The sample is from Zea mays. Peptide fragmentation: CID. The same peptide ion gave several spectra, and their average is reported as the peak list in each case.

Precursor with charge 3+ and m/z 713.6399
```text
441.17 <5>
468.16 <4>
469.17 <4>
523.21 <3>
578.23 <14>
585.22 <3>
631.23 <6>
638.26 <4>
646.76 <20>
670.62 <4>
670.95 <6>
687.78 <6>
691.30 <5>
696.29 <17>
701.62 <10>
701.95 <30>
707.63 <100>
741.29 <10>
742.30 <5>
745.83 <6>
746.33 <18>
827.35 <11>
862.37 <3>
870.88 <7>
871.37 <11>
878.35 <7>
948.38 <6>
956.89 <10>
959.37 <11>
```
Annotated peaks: 578.23 y6, 741.29 y7 +Y, 878.35 y8 +H, 646.76 y11^2 +HYN, 696.29 y12^2 +V, 745.83 y13^2 +V, 827.35 y14^2 +Y, 870.88 y15^2 +S, 956.89 y17^2 +N[Deamidated]G, 670.62 y18^3 +P, 638.26 y11-NH3^2, 687.78 y12-NH3^2, 862.37 y15-NH3^2, 948.38 y17-NH3^2, 468.16 b5-H2O, 631.23 b6-H2O, 691.30 b12-NH3^2, 959.37 b17-H2O^2, 707.63 parent-H2O^3, 670.95 y18^3+i, 742.30 y7+i, 871.37 y15^2+i
Peptide: EPN[Deamidated]GSYVVHYNHYDGSN[Deamidated]GK (99%)
Modifications: deamidation on N3 and deamidation on N17
Chemical formula: C93H127N25O34
Residues whose order the peaks leave open: N3-G4, H9-N11, D14-K19